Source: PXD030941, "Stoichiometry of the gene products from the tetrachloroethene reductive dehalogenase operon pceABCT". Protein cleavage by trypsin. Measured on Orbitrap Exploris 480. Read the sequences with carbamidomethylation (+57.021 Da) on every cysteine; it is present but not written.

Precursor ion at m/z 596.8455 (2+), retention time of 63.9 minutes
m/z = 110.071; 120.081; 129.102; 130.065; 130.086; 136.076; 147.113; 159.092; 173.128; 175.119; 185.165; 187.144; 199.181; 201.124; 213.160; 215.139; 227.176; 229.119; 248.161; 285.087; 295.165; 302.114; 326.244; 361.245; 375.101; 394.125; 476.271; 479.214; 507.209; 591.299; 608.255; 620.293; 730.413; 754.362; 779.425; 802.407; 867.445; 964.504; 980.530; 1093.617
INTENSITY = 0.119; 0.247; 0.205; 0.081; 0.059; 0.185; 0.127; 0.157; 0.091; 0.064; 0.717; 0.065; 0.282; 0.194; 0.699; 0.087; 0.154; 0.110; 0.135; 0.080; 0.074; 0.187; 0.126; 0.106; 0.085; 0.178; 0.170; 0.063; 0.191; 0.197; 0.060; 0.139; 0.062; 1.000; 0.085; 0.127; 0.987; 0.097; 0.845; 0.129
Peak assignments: 147.113: y1, 248.161: y2, 361.245: y3, 476.271: y4, 591.299: y5, 754.362: y6, 867.445: y7, 980.530: y8, 1093.617: y9, 213.160: b2, 326.244: b3, 129.102: y1-H2O, 130.086: y1-NH3, 185.165: a2, 187.144: int(LT-CO), 199.181: int(LI-CO), 201.124: int(DL-CO), 215.139: int(LT), 227.176: int(LI), 229.119: int(DL), 394.125: int(YDD), 507.209: int(IYDD), 136.076: imm. Y
Proposed peptide: VLIIYDDLTK
ID confidence: 0.99
Molecular formula: C56H93N11O17; Theoretical neutral mass: 1191.6751 Da; Intensity explained: 79%; Cleavages seen: 9 of 9; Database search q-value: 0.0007; Precursor neutral mass: 1191.676 Da; Specificity: one end was not made by the enzyme; Order not shown by the fragments: none